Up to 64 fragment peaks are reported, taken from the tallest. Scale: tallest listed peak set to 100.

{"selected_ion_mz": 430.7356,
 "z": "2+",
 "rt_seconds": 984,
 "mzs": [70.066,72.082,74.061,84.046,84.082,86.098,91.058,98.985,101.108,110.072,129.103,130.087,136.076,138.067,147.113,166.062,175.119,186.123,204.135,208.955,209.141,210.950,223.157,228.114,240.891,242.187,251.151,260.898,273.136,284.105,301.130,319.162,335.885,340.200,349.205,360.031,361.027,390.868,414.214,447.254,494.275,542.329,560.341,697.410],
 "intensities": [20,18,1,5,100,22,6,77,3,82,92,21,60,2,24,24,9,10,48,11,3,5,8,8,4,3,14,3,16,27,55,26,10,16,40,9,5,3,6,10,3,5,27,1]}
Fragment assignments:
147.113	y1
204.135	y2
319.162	y3
447.254	y4
560.341	y5
349.205	y6++
301.130	b2
414.214	b3
129.103	y1-H2O
130.087	y1-NH3
186.123	y2-H2O
542.329	y5-H2O
340.200	y6-H2O++
273.136	a2
223.157	internal HL-CO
242.187	internal LK
251.151	internal HL
494.275	internal HLKD
84.082	immonium K-NH3
86.098	immonium L/I
101.108	immonium K
110.072	immonium H
136.076	immonium Y
Top candidate: YHLKDGK - 0.99
Mods: none; Calculated mass: 859.4552 Da; Backbone bonds with an ion: 6 of 6; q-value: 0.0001; Measured neutral mass: 859.457 Da

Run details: Species: Arabidopsis thaliana. The study sought candidate interactors of post-Golgi Rab GTPases in Arabidopsis roots. GFP-tagged RAB-A5c, RAB-A2a and RAB-G3f were pulled down with anti-GFP beads from crosslinked microsomes, with untagged wild-type Col-0 plants as control, about three replicates per line. Interactor lists were ranked by comparing the proteomes. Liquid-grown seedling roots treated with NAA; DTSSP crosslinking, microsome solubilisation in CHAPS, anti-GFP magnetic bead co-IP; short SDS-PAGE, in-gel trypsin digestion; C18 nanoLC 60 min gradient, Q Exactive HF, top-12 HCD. Experimental condition: strain: Col-0; material: roots; treatment: naphthyl acetic acid; dose: 5 µM; time: 3 days after treatment (17 days growth); medium: 0.3x Murashige and Skoog, 1% sucrose, liquid; extract: anti-GFP co-immunoprecipitation of crosslinked microsomes. Proteolysis: trypsin.